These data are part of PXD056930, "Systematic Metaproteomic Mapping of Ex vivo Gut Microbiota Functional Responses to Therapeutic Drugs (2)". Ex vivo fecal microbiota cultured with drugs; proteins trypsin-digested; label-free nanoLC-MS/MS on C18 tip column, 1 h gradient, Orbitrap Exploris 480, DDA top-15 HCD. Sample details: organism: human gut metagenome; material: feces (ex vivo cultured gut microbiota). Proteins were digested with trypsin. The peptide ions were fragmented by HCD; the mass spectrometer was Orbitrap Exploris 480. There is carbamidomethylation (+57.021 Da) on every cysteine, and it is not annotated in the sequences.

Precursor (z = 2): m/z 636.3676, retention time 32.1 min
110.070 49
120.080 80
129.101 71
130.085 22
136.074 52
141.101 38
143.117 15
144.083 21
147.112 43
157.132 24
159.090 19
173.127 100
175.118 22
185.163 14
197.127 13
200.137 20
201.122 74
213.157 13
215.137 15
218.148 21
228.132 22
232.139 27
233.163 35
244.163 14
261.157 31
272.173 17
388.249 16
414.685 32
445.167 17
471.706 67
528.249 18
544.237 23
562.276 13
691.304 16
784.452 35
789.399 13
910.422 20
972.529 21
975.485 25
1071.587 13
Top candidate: SIVSTPLADAVAK
Assignment confidence: high, 99%
Error: +5.8 ppm; Share of listed intensity explained: 36%; Bond coverage: 6 of 12; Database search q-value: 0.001; Observed mass: 1270.721 Da
Annotated peaks:
147.112 → y1
218.148 → y2
388.249 → y4
784.452 → y8
972.529 → y10
1071.587 → y11
201.122 → b2
129.101 → y1-H2O
130.085 → y1-NH3
200.137 → y2-H2O
173.127 → a2